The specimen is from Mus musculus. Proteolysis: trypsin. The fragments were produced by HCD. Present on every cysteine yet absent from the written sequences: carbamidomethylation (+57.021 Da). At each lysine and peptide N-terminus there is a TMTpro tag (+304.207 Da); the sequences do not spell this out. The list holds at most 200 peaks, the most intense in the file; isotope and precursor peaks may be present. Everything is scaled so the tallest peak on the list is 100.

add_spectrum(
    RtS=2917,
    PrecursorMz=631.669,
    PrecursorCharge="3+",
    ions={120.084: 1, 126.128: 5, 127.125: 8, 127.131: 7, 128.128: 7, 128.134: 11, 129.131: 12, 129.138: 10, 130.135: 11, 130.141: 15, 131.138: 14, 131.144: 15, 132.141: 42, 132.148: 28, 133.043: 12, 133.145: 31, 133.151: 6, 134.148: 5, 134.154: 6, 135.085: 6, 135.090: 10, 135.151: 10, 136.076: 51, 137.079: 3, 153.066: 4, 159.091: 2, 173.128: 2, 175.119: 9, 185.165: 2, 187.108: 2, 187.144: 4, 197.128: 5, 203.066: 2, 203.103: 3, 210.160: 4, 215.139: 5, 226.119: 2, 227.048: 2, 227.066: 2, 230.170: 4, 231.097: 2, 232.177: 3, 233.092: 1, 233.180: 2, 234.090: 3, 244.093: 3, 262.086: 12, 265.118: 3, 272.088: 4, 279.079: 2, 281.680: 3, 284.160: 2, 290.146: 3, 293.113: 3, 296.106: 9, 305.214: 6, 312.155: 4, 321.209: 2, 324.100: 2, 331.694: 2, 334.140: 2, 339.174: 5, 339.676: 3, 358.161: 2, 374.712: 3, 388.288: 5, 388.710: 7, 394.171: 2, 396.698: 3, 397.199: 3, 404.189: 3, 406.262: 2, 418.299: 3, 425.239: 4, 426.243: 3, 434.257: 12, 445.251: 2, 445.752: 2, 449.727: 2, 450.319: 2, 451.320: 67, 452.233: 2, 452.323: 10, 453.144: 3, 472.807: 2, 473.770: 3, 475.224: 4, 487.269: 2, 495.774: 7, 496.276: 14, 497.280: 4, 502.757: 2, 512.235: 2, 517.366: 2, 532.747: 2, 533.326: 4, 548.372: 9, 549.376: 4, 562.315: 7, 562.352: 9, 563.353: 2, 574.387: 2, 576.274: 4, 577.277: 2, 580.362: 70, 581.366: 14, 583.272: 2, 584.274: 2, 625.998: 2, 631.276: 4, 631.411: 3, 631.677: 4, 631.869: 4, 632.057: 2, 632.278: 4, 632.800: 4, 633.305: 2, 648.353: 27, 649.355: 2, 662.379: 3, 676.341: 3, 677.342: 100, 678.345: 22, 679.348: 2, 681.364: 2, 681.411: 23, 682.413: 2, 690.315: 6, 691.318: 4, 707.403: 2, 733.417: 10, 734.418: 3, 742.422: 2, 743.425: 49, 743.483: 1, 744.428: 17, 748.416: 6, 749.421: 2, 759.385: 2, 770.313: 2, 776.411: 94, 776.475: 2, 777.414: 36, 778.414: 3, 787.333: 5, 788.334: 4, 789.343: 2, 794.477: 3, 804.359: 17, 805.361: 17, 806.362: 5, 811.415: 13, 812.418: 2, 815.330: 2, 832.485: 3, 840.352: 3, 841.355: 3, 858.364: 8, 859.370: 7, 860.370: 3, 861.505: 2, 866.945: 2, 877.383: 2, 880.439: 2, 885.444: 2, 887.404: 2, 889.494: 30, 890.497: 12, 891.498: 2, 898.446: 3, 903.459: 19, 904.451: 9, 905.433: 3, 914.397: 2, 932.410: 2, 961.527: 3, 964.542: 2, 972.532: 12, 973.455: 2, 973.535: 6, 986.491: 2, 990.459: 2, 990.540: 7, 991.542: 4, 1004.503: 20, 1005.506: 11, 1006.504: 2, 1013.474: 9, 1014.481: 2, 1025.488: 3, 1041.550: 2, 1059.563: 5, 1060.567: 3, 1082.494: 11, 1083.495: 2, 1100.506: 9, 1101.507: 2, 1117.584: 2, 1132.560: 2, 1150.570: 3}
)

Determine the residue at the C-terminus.
Lysine, written K.

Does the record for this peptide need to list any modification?
The answer is no.

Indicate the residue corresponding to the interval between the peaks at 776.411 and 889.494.
With a residue mass of 113.084, leucine or isoleucine (L/I) matches the gap of 113.083.

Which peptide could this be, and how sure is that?
1. EQDVITCYEK, very high

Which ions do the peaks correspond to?
y1 451.320; y2 580.362; y3 743.425; y4 903.459; y4++ 452.233; y5 1004.503; y5++ 502.757; y6 1117.584; b1 434.257; b2 562.315; b3 677.342; b4 776.411; b5 889.494; b6 990.540; b7 1150.570; y2-H2O 562.352; y2-H2O++ 281.680; y4-H2O 885.444; y5-H2O 986.491; b4-NH3 759.385; b6-H2O 972.532; b7-H2O 1132.560; a1 406.262; a4 748.416; a5 861.505; prec-NH3+++ 625.998; internal-IT-CO 187.144; internal-IT-H2O 197.128; internal-IT 215.139; internal-TC-CO 234.090; internal-QD 244.093; internal-TC 262.086; internal-YE-CO 265.118; internal-YE 293.113; internal-CY-CO 296.106; internal-CY 324.100; internal-CYE 453.144; immonium C(cam) 133.043; immonium Y 136.076; tag ion 305.214; tag reporter 126.128; tag reporter 127.125; tag reporter 127.131; tag reporter 128.128; tag reporter 128.134; tag reporter 129.131; tag reporter 129.138; tag reporter 130.135; tag reporter 130.141; tag reporter 131.138; tag reporter 131.144; tag reporter 132.141; tag reporter 132.148; tag reporter 133.145; tag reporter 133.151; tag reporter 134.148; tag reporter 134.154; tag reporter 135.151; immonium Y isotope 137.079; y1 isotope 452.323; y2-H2O isotope 563.353; y2 isotope 581.366; b3 isotope 678.345; b3 2nd isotope 679.348; y3 isotope 744.428; a4 isotope 749.421; b4 isotope 777.414; b4 2nd isotope 778.414; b5 isotope 890.497; b5 2nd isotope 891.498; b6-H2O isotope 973.535; b6 isotope 991.542; y5 isotope 1005.506; y5 2nd isotope 1006.504

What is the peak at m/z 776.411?
At m/z 776.411: b4, corresponding to the first 4 residues (EQDV), charge 1+.

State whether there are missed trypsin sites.
Missed cleavages: none.

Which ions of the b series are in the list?
b1, b2, b3, b4, b5, b6 and b7.

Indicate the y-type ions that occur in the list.
y1, y2, y3, y4, y5 and y6.